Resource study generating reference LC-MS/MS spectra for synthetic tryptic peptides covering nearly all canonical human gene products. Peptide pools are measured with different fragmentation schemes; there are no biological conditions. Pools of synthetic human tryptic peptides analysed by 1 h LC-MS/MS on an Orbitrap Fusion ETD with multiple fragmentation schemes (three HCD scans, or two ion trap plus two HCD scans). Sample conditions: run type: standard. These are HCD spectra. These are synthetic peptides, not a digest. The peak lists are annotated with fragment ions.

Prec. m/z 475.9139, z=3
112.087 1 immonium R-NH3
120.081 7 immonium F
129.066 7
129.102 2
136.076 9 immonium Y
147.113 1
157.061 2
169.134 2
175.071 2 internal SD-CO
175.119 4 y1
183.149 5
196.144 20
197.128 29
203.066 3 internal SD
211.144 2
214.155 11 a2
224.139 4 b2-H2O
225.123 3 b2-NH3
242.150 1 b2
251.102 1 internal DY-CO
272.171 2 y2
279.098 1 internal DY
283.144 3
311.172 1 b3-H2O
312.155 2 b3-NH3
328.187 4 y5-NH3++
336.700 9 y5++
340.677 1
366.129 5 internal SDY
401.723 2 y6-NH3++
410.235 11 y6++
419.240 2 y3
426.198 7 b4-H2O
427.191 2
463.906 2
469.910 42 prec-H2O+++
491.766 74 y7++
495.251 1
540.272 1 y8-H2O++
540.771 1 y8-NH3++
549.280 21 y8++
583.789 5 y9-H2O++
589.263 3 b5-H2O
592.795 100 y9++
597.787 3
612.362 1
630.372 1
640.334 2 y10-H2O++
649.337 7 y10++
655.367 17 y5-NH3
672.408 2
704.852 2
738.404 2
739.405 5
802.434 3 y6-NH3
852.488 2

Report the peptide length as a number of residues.
Residue count: 11.

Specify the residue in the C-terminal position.
Arginine, R.

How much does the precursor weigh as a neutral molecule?
Using (m/z − 1.00728) × 3, the mass is 1424.720 Da.

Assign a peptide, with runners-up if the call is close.
1. QISDYFPRFPR [secure, 99%]

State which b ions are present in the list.
b2.

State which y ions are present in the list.
y1, y2, y3, y5, y6, y7, y8, y9 and y10.

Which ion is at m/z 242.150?
m/z 242.150, ion b2, the first 2 residues (QI), charge 1+.